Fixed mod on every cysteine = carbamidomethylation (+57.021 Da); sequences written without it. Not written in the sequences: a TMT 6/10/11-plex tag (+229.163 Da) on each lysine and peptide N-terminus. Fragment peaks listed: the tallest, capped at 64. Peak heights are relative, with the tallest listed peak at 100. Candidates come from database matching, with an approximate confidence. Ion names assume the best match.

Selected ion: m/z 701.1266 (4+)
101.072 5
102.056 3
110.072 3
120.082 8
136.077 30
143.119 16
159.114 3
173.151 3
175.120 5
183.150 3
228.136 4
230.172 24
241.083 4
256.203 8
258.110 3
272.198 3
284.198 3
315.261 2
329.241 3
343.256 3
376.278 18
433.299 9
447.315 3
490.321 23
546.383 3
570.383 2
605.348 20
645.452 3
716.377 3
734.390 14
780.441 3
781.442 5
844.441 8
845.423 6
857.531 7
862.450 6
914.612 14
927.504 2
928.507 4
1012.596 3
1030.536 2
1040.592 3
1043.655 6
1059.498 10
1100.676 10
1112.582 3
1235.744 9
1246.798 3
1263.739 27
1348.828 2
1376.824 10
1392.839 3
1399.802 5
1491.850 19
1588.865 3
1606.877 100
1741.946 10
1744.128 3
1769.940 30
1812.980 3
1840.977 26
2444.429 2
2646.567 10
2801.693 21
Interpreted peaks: 376.278 = y1 +K | 433.299 = y2 +G | 490.321 = y3 +G | 605.348 = y4 +D | 734.390 = y5 +E | 862.450 = y6 +Q | 329.241 = b1 +V | 914.612 = b4 +LKD | 1043.655 = b5 +E | 1100.676 = b6 +G | 1263.739 = b7 +Y | 1376.824 = b8 +I | 1491.850 = b9 +D | 1606.877 = b10 +D | 1769.940 = b11 +Y | 1840.977 = b12 +A | 716.377 = y5-H2O | 844.441 = y6-H2O | 845.423 = y6-NH3 | 1588.865 = b10-H2O | 1235.744 = a7 | 1348.828 = a8 | 1741.946 = a11 | 1812.980 = a12 | 228.136 = internal-VQ | 258.110 = internal-QE | 101.072 = imm(Q) | 102.056 = imm(E) | 136.077 = imm(Y) | 230.172 = intact tag
Proposed peptide: VLKDEGYIDDYAVQEDGGK
P(correct): 99%
Theoretical neutral mass: 2800.4739 Da
Explained intensity: 73%
Cleavages seen: 16 of 18
Source protein: Small ribosomal subunit protein uS8 (rpsH, Q0K633)
Organism: Cupriavidus necator
Order taken from the database: L2-D4

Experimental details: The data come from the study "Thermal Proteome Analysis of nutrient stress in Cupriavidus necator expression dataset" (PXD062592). Origin (species): Cupriavidus necator H16. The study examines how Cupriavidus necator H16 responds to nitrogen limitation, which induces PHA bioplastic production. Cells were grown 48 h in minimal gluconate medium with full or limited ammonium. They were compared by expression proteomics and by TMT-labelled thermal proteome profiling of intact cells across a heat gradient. Proteins were cut into peptides with trypsin. Acquisition instrument: Q Exactive. Fragment peaks have been charge-reduced to 1+ wherever their charge could be determined.